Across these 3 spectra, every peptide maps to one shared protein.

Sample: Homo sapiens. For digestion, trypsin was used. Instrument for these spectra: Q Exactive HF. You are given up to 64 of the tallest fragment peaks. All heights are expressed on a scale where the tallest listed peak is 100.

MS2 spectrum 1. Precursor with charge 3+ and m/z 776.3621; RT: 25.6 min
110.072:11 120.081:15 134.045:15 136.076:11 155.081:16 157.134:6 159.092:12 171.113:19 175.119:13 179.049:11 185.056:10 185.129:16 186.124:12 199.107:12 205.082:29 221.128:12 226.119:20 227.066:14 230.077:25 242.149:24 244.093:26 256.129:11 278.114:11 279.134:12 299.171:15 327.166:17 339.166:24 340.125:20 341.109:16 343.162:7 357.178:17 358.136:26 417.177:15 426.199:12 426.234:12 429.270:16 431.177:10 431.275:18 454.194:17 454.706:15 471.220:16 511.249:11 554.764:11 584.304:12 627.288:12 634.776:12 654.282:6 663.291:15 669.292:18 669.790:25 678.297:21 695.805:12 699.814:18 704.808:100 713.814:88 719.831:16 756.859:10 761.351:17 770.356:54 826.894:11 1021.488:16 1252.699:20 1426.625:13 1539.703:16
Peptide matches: {"TPGAVNAC[Carbamidomethyl]HLSC[Carbamidomethyl]SALLQDNIAD": "99%"}
Ions assigned: imm(H) = 110.072, y1 = 134.045, internal PG = 155.081, internal AL-CO = 157.134, a2 = 171.113, internal AL = 185.129, b2 = 199.107, y2 = 205.082, internal PGA = 226.119, internal DN = 230.077, internal LQ = 242.149, internal QD = 244.093, b3 = 256.129, a4 = 299.171, b4 = 327.166, internal DNI = 343.162, internal LQD = 357.178, internal QDN = 358.136, b5 = 426.234, b9^2 = 454.706, internal LQDN = 471.220, b10^2 = 511.249, b11^2 = 554.764, b12^2 = 634.776, b13-H2O^2 = 669.292, b13-H2O^2 iso1 = 669.790, b13^2 = 678.297, b14-H2O^2 = 704.808, b14^2 = 713.814, b15-H2O^2 = 761.351, b15^2 = 770.356, b16^2 = 826.894, b10 = 1021.488, b14 = 1426.625, b15 = 1539.703

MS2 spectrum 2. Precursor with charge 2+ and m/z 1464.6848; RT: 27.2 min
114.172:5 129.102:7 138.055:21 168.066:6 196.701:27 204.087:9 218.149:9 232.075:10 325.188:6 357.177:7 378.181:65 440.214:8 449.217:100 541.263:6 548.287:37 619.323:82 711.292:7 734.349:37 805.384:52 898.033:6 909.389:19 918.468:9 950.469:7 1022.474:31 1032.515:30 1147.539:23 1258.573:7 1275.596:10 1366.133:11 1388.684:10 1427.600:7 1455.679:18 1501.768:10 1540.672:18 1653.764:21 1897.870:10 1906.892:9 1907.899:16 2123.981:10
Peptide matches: {"TPGAVN[Deamidated]AC[Carbamidomethyl]HLSC[Carbamidomethyl]SALLQDNIADAVAC[Carbamidomethyl]AK": "90%"}
Ions assigned: y1-H2O = 129.102, y2 = 218.149, internal AC[Carbamidomethyl] = 232.075, internal PGAV = 325.188, internal LQD = 357.177, y3 = 378.181, internal PGAVN[Deamidated] = 440.214, y4 = 449.217, b6 = 541.263, y5 = 548.287, y6 = 619.323, y7 = 734.349, y8 = 805.384, b9 = 909.389, y9 = 918.468, b10 = 1022.474, y10 = 1032.515, y11 = 1147.539, y12-NH3 = 1258.573, y12 = 1275.596, y13 = 1388.684, b14 = 1427.600, p-H2O^2 = 1455.679, y14 = 1501.768, b15 = 1540.672, b16 = 1653.764, y18 = 1906.892, y18 iso1 = 1907.899, b20 = 2123.981

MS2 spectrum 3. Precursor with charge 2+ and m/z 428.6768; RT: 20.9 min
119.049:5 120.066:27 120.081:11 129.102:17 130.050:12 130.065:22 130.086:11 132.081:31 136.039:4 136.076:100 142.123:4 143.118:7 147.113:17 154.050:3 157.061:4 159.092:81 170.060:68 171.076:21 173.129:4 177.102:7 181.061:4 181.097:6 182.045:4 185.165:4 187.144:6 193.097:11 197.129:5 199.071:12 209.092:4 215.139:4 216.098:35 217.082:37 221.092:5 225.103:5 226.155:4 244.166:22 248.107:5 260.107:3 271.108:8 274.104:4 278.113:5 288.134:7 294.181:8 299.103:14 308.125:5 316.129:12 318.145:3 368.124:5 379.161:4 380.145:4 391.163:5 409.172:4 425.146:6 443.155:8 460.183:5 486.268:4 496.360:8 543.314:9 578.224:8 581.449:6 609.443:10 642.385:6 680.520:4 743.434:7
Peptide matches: {"WESGYNT": "85%"}
Ions assigned: y1 = 120.066, imm(Y) = 136.076, imm(W) = 159.092, y2-H2O = 216.098, y2-NH3 = 217.082, internal ESG = 274.104, a2 = 288.134, internal SGY = 308.125, b2 = 316.129, y3-H2O = 379.161, y3-NH3 = 380.145, b4 = 460.183

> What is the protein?
Lysozyme C (LYZ, P61626).

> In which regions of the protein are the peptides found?
WESGYNT (52-58), TPGAVNACHLSCSALLQDNIAD (88-109), TPGAVNACHLSCSALLQDNIADAVACAK (88-115).

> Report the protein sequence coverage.
35 out of 148 residues (24%).